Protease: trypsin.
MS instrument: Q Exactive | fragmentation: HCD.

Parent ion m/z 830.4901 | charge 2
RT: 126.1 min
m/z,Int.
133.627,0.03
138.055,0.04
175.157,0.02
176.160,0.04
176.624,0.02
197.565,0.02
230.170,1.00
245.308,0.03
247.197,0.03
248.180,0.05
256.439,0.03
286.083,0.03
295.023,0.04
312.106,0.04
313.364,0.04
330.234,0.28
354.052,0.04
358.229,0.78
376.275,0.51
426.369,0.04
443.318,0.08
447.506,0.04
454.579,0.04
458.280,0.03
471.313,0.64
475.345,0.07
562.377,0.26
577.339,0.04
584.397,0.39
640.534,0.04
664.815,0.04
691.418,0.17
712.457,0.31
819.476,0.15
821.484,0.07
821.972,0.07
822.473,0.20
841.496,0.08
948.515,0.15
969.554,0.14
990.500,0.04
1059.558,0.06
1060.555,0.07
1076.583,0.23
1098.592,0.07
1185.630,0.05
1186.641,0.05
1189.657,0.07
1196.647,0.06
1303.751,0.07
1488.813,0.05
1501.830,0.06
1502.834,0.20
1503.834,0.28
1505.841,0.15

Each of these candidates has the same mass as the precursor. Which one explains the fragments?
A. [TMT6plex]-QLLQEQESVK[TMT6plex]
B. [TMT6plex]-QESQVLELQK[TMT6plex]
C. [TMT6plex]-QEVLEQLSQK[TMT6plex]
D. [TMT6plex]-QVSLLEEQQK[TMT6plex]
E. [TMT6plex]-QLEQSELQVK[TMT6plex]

A, that is, [TMT6plex]-QLLQEQESVK[TMT6plex].

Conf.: very high, 99%
Fragment assignments: 376.28 = y1 | 475.35 = y2 | 562.38 = y3 | 691.42 = y4 | 819.48 = y5 | 948.52 = y6 | 1076.58 = y7 | 1189.66 = y8 | 358.23 = b1 | 471.31 = b2 | 584.40 = b3 | 712.46 = b4 | 841.50 = b5 | 969.55 = b6 | 1098.59 = b7 | 1185.63 = b8 | 1059.56 = y7-17 | 330.23 = a1 | 443.32 = a2 | 821.48 = precursor-18^2 | 821.97 = precursor-17^2 | 230.17 = tag ion | 1060.56 = y7-17 isotope | 1186.64 = b8 isotope